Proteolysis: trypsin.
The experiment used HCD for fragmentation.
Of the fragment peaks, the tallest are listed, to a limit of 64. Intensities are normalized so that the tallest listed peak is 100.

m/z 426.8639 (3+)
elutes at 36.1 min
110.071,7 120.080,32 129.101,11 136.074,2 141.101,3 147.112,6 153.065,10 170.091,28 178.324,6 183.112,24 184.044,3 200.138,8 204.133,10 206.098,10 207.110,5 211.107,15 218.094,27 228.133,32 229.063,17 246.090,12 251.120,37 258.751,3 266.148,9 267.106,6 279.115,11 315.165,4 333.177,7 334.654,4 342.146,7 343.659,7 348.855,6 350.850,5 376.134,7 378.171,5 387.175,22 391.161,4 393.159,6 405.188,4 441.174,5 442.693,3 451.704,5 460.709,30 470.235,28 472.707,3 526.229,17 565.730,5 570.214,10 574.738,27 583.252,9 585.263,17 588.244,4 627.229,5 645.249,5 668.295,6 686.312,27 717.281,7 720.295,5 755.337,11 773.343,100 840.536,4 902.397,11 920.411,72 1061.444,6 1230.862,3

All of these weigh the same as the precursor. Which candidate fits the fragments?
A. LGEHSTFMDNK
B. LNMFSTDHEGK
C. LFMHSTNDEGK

B, peptide LNMFSTDHEGK. Matched fragment ions of the b and y series: 4 for A, 14 for B and 4 for C.

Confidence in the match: very high
Annotated peaks: 147.112 y1, 204.133 y2, 333.177 y3, 470.235 y4, 585.263 y5, 686.312 y6, 343.659 y6++, 773.343 y7, 387.175 y7++, 920.411 y8, 460.709 y8++, 526.229 y9++, 583.252 y10++, 228.133 b2, 129.101 y1-H2O, 315.165 y3-H2O, 668.295 y6-H2O, 334.654 y6-H2O++, 755.337 y7-H2O, 378.171 y7-H2O++, 902.397 y8-H2O, 451.704 y8-H2O++, 574.738 y10-NH3++, 211.107 b2-NH3, 342.146 b3-NH3, 200.138 a2, 218.094 int(NM-CO), 246.090 int(NM), 251.120 int(MF-CO), 267.106 int(HE), 279.115 int(MF), 393.159 int(NMF), 441.174 int(STDH), 110.071 H immonium, 120.080 F immonium